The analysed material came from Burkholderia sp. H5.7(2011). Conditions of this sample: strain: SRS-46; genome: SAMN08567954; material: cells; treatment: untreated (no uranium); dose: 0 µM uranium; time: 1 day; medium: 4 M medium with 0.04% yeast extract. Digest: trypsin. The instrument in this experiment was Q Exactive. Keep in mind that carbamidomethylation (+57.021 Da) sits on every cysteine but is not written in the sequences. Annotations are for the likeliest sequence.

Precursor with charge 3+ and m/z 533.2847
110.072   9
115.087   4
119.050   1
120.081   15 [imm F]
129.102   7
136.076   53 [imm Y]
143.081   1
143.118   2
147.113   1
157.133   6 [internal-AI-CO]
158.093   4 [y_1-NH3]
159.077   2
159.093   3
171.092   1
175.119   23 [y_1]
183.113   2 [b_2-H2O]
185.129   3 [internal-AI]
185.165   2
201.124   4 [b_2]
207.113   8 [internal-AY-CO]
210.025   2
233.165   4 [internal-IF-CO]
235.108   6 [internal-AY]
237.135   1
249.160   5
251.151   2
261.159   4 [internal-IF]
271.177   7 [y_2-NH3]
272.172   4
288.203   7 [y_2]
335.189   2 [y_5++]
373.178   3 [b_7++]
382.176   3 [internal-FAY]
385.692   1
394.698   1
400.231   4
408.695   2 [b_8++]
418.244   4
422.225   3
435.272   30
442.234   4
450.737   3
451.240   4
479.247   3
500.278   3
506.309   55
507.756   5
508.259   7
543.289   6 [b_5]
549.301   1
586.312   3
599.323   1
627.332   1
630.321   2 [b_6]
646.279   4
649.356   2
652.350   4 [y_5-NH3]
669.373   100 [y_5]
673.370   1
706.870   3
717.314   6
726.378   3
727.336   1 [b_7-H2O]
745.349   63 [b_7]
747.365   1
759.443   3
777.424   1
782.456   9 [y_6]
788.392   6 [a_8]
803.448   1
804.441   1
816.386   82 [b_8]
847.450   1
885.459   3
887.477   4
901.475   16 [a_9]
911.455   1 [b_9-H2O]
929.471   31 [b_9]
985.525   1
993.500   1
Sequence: VTRADSDAIFAYLR (prob. 0.99)
Modified residues: none
Calculated mass: 1596.8260 Da
Error: +3.9 ppm
Intensity explained: 69%
Neutral mass: 1596.832 Da
Order not shown by the fragments: V1-T2, R3-D5, F10-Y12